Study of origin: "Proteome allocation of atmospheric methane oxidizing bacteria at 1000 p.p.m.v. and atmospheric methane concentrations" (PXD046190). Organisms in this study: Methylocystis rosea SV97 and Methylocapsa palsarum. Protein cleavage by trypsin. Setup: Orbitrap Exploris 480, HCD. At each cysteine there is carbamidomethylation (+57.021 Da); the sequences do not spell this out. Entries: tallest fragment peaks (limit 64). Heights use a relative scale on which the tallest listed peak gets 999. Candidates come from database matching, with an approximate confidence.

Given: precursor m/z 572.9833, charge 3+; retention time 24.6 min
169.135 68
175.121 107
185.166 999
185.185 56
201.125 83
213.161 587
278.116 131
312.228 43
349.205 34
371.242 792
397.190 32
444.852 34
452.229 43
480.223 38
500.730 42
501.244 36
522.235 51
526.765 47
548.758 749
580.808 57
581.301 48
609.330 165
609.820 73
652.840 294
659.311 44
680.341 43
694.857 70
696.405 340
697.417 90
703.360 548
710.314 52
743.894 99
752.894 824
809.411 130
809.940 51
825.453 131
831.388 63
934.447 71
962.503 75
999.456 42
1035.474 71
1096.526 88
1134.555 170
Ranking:
1) VIVTSGPTHEPIDPVR (99%)
Modified residues: none
Formula: C76H125N21O24
Calculated mass: 1715.9206 Da
Precursor mass error: +4.3 ppm
Intensity explained: 66%
Backbone bonds with an ion: 9 of 15
Source protein: Coenzyme A biosynthesis bifunctional protein CoaBC (coaBC, A0A1I3YSM6)
Taxon: Methylocapsa palsarum
Peak annotations: 175.12 is y(1), 185.17 is a(2), 201.13 is internal VT, 213.16 is b(2), 312.23 is b(3), 371.24 is y(3), 580.81 is y(10)++, 652.84 is y(12)++, 694.86 is y(13)-NH3++, 696.41 is y(6), 703.36 is y(13)++, 743.89 is y(14)-H2O++, 752.89 is y(14)++, 825.45 is y(7), 962.50 is y(8)